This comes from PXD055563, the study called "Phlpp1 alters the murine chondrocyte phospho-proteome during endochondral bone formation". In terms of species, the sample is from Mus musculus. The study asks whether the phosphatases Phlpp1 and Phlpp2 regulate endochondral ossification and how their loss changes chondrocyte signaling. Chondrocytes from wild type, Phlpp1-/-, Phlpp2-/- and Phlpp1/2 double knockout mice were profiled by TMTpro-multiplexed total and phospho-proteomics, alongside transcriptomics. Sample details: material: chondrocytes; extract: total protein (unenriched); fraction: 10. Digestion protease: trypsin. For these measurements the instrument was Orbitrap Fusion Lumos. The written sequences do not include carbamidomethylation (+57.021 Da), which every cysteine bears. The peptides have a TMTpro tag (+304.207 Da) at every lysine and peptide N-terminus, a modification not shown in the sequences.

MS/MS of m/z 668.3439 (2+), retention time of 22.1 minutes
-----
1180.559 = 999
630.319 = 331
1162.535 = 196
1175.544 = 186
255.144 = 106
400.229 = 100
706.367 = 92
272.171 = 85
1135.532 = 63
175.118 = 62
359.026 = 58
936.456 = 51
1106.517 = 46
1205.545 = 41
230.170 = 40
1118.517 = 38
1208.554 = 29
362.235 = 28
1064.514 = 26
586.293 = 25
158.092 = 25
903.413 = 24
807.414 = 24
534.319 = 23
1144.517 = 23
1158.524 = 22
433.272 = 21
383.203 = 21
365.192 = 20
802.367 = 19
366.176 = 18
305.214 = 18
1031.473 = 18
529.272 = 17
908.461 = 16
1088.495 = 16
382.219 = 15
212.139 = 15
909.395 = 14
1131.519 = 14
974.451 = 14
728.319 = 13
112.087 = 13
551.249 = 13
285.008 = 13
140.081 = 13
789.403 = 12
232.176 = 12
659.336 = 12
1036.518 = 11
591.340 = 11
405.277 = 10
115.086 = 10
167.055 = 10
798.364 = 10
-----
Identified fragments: 175.118: y(1); 272.171: y(2); 400.229: y(3); 529.272: y(4); 630.319: y(5); 802.367: y(7); 903.413: y(8); 974.451: y(9); 362.235: b(1); 433.272: b(2); 534.319: b(3); 591.340: b(4); 706.367: b(5); 807.414: b(6); 936.456: b(7); 1064.514: b(8); 158.092: y(1)-17; 255.144: y(2)-17; 382.219: y(3)-18; 383.203: y(3)-17; 728.319: y(6)-17; 789.403: b(6)-18; 405.277: a(2); 908.461: a(7); 1036.518: a(8); 659.336: p-18(2+); 112.087: Imm-R-17; 305.214: whole tag
Best candidate: GATGDTEQPR (99%)
PTMs: only the fixed ones; Molecular formula: C48[13C]7H91N15[15N]2O21; Error: -1.4 ppm; Intensity explained: 38%; Cleavages seen: 9 of 9; Protein: Deoxynucleotidyltransferase terminal-interacting protein 1 (Dnttip1, Q99LB0); Position in protein: 2-11; Taxon: Mus musculus; Precursor neutral mass: 1334.673 Da